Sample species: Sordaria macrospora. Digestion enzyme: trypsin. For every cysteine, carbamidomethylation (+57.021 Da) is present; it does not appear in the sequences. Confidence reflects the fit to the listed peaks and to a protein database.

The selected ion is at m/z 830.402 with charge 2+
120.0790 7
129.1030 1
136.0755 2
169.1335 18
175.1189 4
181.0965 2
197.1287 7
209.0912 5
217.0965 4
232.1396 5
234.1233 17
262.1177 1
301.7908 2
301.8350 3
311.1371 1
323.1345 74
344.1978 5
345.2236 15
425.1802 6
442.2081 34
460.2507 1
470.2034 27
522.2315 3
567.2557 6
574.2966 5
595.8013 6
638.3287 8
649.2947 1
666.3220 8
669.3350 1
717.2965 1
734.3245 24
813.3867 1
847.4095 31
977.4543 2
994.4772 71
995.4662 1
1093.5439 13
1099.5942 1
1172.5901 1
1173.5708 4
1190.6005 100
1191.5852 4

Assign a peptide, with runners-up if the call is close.
(-17.03)-QPNFPVFLCNDLGR
Probability: 99%

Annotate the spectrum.
1190.6005 y(10), 323.1345 b(3), 994.4772 y(8), 442.2081 a(4), 847.4095 y(7), 470.2034 b(4), 734.3245 y(6), 169.1335 PV-28 internal, 234.1233 NF-28 internal, 345.2236 y(3), 1093.5439 y(9), 638.3287 a(6), 666.3220 b(6), 197.1287 PV internal, 120.0790 immonium F, 567.2557 b(5), 595.8013 y(10)(2+), 574.2966 y(5), 344.1978 FPV internal, 232.1396 y(2), 209.0912 b(2), 175.1189 y(1), 1173.5708 y(10)-17, 977.4543 y(8)-17, 181.0965 a(2), 262.1177 NF internal, 669.3350 y(11)(2+), 1172.5901 y(10)-18, 717.2965 y(6)-17, 649.2947 b(6)-17, 813.3867 b(7), 460.2507 y(4)

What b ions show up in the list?
b2, b3, b4, b5, b6 and b7.

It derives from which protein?
Ankyrin repeat protein nuc-2 (SMACR_06722, A0A8S8ZSB0), residues 904 to 917.